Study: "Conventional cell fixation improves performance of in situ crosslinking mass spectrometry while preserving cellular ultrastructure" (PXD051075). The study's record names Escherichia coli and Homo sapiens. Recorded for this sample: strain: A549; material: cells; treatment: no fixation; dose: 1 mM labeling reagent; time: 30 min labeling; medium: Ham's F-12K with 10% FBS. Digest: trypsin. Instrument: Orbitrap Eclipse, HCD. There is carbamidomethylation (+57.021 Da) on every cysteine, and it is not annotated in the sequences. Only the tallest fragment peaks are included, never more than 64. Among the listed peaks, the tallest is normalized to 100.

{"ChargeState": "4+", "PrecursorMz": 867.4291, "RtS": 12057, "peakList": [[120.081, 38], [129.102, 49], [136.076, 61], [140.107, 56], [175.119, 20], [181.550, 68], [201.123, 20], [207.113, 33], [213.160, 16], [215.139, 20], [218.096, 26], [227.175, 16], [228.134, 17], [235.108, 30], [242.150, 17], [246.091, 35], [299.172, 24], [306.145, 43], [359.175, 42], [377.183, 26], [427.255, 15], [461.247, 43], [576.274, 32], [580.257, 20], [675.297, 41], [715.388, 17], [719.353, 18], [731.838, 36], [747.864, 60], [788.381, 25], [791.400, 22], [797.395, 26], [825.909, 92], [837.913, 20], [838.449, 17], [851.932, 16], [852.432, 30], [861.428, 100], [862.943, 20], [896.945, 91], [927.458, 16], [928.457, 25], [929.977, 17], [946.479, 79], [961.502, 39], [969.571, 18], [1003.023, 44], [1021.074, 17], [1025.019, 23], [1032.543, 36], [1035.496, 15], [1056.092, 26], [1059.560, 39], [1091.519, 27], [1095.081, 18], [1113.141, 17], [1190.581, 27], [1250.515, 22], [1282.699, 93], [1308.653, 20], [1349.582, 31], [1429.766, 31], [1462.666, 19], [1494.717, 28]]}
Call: NMITGTSQADCAVLIVAAGVGEFEAGISKN[+0.9840]GQTR (firm)
Chemical formula: C145H240N42O52S2 | Calculated monoisotopic mass: 3465.6868 Da | Mass error: +0.1 ppm | Bonds covered: 19 of 33 | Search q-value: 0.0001 | Observed mass: 3465.687 Da | Stretches of unproven order: N1-M2, T4-A12, F23-E24, G26-I27, S28-K29, G31-T33
Marked peaks: imm F 120.081, y1 175.119, internal IS 201.123, internal VL 213.160, internal IT 215.139, a2 218.096, internal LI 227.175, internal AGV 228.134, internal VAA 242.150, b2 246.091, internal VAAG 299.172, b3 359.175, y4 461.247, y5 576.274, y13^2+ 719.353, y14^2+ 747.864, y7 791.400, y15^2+ 797.395, y16^2+ 825.909, y17^2+ 861.428, y18^2+ 896.945, y19^2+ 946.479, y9 961.502, y20^2+ 1003.023, y10 1032.543, y21^2+ 1059.560, b12 1250.515, y12 1308.653, b13 1349.582, b14 1462.666, y14 1494.717